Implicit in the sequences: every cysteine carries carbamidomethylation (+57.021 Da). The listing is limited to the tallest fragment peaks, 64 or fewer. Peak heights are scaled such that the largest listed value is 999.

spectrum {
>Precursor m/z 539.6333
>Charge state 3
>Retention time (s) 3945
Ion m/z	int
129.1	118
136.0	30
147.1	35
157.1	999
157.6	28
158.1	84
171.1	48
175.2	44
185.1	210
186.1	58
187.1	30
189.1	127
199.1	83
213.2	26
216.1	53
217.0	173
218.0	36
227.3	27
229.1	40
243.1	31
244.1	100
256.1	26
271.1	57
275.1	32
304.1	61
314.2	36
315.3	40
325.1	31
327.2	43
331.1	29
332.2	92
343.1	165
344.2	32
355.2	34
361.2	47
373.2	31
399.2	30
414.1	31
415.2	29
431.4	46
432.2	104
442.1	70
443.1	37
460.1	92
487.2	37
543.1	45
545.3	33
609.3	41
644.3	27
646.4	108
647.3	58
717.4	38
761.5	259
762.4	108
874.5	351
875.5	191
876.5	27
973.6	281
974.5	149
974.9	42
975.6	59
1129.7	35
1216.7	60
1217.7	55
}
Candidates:
- AISESGVVINTN[Deamidated]VGKK [0.55]
- AISESGVVIN[Deamidated]TNVGKK [0.45]
Positional isomers that this scan does not fully resolve.
Precursor neutral mass: 1615.878 Da
Identified fragments, taking the likeliest candidate:
ion	m/z
y1-H2O	129.1
y1	147.1
a2	157.1
b2	185.1
a3	244.1
y2	275.1
y3-H2O	314.2
y3	332.2
y4	431.4
a5	460.1
y9++	487.2
b6	545.3
b7	644.3
y7	761.5
y7 isotope	762.4
y8	874.5
y8 isotope	875.5
y9	973.6
y9 isotope	974.5
y11	1129.7
y12	1216.7
y12 isotope	1217.7

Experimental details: Source organism: Mus musculus. The digest was prepared with trypsin. The fragment scans are low resolution (about ±0.5 m/z).